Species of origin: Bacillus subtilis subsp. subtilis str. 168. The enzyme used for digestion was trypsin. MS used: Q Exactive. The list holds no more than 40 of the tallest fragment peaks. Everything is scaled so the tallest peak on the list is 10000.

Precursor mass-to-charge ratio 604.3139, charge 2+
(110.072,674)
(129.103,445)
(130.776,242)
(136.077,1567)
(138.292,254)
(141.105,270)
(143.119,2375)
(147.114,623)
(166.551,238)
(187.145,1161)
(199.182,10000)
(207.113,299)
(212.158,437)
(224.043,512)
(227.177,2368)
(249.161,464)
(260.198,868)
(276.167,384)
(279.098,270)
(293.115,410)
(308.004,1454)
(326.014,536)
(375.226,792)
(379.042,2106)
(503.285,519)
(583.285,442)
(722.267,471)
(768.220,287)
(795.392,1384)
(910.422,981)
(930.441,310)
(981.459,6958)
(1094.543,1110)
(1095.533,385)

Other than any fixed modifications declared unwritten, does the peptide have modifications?
No, none.

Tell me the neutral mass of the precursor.
1206.613 Da = 2 × (m/z − 1.00728).

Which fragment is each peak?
{"147.11": "y1", "260.20": "y2", "375.23": "y3", "503.29": "y4", "795.39": "y6", "910.42": "y7", "981.46": "y8", "1094.54": "y9", "227.18": "b2", "129.10": "y1-H2O", "199.18": "a2", "279.10": "int. DY", "293.12": "int. YE", "136.08": "imm. Y"}

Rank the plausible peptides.
1) IIADYEQDLK | high

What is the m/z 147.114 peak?
m/z 147.114 = y1; the last residue (K), charge 1+.

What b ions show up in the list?
b2.

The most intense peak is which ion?
The identity of the m/z 199.182 peak is a2: the first 2 residues (II), charge 1+, minus CO.